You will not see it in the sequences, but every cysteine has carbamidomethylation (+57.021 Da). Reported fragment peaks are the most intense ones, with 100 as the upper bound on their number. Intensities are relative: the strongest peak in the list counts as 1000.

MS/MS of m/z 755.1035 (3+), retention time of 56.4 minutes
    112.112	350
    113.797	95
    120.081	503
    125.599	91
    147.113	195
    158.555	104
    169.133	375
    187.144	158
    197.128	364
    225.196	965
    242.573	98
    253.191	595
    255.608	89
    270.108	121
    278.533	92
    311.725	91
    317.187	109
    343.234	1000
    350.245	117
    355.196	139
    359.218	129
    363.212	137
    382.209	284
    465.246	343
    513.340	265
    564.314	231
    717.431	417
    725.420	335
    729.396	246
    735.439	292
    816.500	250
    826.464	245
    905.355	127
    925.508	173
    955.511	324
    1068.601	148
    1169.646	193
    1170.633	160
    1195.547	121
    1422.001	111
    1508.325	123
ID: [Delta:H(2)C(2)]-LLPVGQTVFITIETPDGIPVK, 0.85; else something unlisted, 0.15
Modifications: an acetaldehyde adduct on the N-terminus
Calculated monoisotopic mass: 2262.2875 Da
Precursor error: +0.5 ppm
Matched intensity: 73%
Cleavages seen: 11 of 20
Protein match: Complement C3 (C3, Q2UVX4)
Position in protein: 155-175
Residues whose order the peaks leave open: L1-L2, V4-T7, V8-I10, P15-D16, G17-I18, P19-V20
Fragment annotation: 343.23 y_3, 225.20 a_2, 253.19 b_2, 120.08 imm F, 717.43 b_7-H2O, 169.13 internal PV-CO, 197.13 internal PV, 112.11 a_1, 725.42 y_7, 955.51 y_9, 735.44 b_7, 382.21 internal PVGQ, 513.34 y_5, 816.50 b_8-H2O, 826.46 y_8, 147.11 y_1, 1169.65 y_11, 1068.60 y_10, 363.21 y_7^2, 270.11 internal PDG, 350.25 b_3

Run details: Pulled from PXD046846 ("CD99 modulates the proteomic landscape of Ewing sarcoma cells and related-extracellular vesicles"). The sample derives from Homo sapiens. The study asks how silencing of the surface molecule CD99 changes the proteome of Ewing sarcoma cells and their extracellular vesicles. Stable CD99-silenced (shRNA) and scrambled-control TC-71 cells were compared by label-free proteomics. This deposit holds the vesicle runs: two variants, each with two biological replicates injected twice. Conditions of this sample: strain: TC-71; material: extracellular vesicles from cell culture medium; health: Ewing sarcoma; medium: IMDM with 10% vesicle-depleted fetal bovine serum; time: 24 h conditioning; extract: RIPA lysate, tryptic digest. Protease used: trypsin. The mass spectrometer used for acquisition was Q Exactive.